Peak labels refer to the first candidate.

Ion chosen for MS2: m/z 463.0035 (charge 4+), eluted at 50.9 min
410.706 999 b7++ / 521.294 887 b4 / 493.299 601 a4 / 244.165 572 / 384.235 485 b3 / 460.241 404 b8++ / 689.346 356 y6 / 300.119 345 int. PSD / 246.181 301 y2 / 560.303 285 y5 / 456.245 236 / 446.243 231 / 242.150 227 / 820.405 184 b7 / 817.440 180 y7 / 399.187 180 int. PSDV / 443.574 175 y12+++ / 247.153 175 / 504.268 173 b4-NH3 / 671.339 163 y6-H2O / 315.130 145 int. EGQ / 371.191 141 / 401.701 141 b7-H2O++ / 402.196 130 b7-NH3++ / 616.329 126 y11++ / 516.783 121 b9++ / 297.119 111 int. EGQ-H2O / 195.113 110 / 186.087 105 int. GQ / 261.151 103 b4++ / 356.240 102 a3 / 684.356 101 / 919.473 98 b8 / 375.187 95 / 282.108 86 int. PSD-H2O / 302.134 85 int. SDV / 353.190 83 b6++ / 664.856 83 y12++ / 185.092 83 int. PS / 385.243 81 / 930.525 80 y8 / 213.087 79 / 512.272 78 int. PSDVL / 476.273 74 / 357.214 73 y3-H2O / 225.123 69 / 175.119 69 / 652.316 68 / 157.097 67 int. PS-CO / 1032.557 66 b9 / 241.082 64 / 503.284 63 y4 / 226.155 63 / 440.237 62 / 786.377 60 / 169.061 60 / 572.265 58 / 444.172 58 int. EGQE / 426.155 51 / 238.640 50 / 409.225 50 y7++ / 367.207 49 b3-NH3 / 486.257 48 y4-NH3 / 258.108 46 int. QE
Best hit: RLNHPSDVLKEGQEVK
Confidence: almost certain
Chemical formula: C79H133N25O26 | Share of listed intensity explained: 74% | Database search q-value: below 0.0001 | From protein: Polyribonucleotide nucleotidyltransferase (pnp, Q5LN23) | Position in protein: 661-676 | Taxon: Ruegeria pomeroyi | Observed mass: 1847.985 Da

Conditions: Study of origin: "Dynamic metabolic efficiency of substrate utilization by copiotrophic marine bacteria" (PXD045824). The study's record names Alteromonas macleodii and Ruegeria pomeroyi DSS-3. Recorded for this sample: strain: DSS-3; material: cells; medium: glucose + acetate. Proteolysis: trypsin. The data come from Orbitrap Fusion.